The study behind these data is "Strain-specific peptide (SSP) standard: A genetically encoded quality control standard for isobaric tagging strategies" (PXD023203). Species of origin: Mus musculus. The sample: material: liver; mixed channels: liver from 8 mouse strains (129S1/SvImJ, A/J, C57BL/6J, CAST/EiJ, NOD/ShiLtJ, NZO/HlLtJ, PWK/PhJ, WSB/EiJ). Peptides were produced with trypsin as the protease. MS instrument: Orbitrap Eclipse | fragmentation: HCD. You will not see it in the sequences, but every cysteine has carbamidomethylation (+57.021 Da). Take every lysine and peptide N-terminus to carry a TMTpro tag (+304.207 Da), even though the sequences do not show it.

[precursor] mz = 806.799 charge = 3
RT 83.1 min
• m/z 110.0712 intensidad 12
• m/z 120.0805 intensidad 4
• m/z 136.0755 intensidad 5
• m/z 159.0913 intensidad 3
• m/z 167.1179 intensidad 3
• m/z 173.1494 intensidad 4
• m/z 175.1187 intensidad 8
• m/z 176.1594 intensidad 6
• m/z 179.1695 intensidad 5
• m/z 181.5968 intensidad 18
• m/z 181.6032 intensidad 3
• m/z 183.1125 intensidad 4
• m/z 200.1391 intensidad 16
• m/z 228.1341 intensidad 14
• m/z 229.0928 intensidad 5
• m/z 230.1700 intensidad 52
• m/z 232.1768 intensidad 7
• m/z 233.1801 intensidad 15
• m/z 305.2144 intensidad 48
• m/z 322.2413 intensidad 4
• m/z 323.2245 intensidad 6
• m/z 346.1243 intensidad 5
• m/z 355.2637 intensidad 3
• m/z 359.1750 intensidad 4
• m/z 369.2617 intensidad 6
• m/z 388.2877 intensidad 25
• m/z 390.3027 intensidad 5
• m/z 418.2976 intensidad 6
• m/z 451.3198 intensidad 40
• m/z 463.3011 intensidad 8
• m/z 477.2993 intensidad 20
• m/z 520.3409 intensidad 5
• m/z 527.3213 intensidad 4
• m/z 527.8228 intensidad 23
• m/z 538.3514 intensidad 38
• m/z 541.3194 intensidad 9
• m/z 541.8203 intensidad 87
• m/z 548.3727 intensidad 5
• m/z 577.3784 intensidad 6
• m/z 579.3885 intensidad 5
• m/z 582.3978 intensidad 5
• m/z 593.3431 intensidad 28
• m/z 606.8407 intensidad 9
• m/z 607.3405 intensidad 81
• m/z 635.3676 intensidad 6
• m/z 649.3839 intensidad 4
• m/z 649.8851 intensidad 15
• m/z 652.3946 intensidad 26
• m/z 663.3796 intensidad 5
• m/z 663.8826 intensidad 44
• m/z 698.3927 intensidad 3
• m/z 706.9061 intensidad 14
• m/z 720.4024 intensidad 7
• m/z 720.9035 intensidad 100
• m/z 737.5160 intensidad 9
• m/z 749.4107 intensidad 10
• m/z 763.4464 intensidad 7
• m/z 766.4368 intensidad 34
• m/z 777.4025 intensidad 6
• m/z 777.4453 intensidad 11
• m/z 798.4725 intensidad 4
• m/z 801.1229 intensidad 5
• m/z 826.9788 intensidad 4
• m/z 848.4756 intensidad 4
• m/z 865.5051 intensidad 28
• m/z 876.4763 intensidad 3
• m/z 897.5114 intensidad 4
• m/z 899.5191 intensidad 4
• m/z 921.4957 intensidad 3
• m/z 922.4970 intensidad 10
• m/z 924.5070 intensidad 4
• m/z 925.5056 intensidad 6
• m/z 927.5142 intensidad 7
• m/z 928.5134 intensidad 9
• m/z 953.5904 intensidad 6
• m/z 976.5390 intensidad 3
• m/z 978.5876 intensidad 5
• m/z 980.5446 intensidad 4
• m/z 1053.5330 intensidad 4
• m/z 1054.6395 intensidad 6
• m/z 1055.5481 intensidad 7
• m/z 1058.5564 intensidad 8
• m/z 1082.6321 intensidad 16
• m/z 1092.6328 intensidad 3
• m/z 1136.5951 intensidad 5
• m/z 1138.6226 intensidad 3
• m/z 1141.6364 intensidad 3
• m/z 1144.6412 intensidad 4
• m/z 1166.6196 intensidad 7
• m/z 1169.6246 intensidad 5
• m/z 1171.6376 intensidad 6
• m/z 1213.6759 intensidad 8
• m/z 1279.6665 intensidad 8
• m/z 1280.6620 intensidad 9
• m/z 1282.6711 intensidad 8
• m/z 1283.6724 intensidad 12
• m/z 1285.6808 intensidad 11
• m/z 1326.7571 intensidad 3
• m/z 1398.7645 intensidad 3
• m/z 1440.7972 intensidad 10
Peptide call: KSEEMLNIVNNSK [0.99]
Mods: only the fixed ones
Chemical formula: C86[13C]21H183N21[15N]6O32S
Intensity explained: 57%
Cleavages seen: 11 of 12
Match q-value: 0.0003
Organism: Mus musculus
Observed mass: 2417.375 Da
Order taken from the database: S2-E3
Explained peaks:
* 720.9035 = b7++
* 541.8203 = b4++
* 607.3405 = b5++
* 305.2144 = tag ion
* 663.8826 = b6++
* 451.3198 = y1
* 538.3514 = y2
* 766.4368 = y4
* 865.5051 = y5
* 652.3946 = y3
* 477.2993 = b3++
* 200.1391 = int. LN-CO
* 1082.6321 = b4
* 228.1341 = int. LN
* 777.4453 = b8++
* 1440.7972 = b7
* 749.4107 = y4-NH3
* 737.5160 = b1
* 1213.6759 = b5
* 953.5904 = b3
* 635.3676 = y3-NH3
* 1054.6395 = a4
* 369.2617 = b1++
* 229.0928 = int. NN
* 801.1229 = parent-NH3+++
* 520.3409 = y2-H2O
* 346.1243 = int. SEE
* 978.5876 = y6
* 848.4756 = y5-NH3
* 826.9788 = b9++
* 359.1750 = int. MLN
* 1092.6328 = y7
* 1326.7571 = b6